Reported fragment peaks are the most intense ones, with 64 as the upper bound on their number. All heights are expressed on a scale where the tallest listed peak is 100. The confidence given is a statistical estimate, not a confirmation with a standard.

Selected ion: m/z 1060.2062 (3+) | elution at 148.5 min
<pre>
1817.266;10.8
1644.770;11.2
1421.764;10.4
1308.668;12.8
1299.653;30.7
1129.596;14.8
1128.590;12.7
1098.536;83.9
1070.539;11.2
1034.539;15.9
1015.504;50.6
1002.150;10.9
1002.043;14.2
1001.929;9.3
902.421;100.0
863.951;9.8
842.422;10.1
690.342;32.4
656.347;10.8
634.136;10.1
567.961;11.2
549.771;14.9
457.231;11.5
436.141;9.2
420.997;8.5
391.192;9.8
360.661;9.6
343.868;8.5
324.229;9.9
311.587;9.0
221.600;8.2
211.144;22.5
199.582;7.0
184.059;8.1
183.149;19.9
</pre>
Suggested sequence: RPAALM[+15.9949]ADAGQPLIIDTEGNLLPDEAVSER (0.90)
Modifications: oxidation on M6
Calculated monoisotopic mass: 3177.5976 Da
Precursor error: -0.3 ppm
Matched intensity: 76%
Bond coverage: 12 of 29
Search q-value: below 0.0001
From protein: FtsQ protein, putative (CT0032, Q8KGD6)
Residues: 139-168
Taxon: Chlorobaculum tepidum
Observed mass: 3177.597 Da
Residues whose order the peaks leave open: R1-D8, G10-Q11, P12-L13, D16-E18, G19-N20, P23-D24, E25-V27, S28-R30
Fragment annotation:
<pre>
1817.266;10.8 = unassigned
1644.770;11.2 = y15
1421.764;10.4 = b14
1308.668;12.8 = b13
1299.653;30.7 = y12
1129.596;14.8 = y10 iso1
1128.590;12.7 = y10
1098.536;83.9 = b11
1070.539;11.2 = a11
1034.539;15.9 = b11-CH4SO
1015.504;50.6 = y9
1002.150;10.9 = unassigned
1002.043;14.2 = unassigned
1001.929;9.3 = unassigned
902.421;100.0 = y8
863.951;9.8 = unassigned
842.422;10.1 = b8
690.342;32.4 = y6
656.347;10.8 = unassigned
634.136;10.1 = unassigned
567.961;11.2 = unassigned
549.771;14.9 = b11 2+
457.231;11.5 = b9 2+
436.141;9.2 = unassigned
420.997;8.5 = unassigned
391.192;9.8 = y3
360.661;9.6 = unassigned
343.868;8.5 = unassigned
324.229;9.9 = PLI internal
311.587;9.0 = unassigned
221.600;8.2 = unassigned
211.144;22.5 = PL internal
199.582;7.0 = unassigned
184.059;8.1 = unassigned
183.149;19.9 = PL-CO internal
</pre>

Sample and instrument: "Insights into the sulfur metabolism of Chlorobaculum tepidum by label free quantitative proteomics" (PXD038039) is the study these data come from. The sample is from Chlorobaculum tepidum TLS. Experimental condition: material: whole cell lysate; time: 40 hours post incubation. Proteins were cut into peptides with trypsin. How were the ions fragmented? By HCD.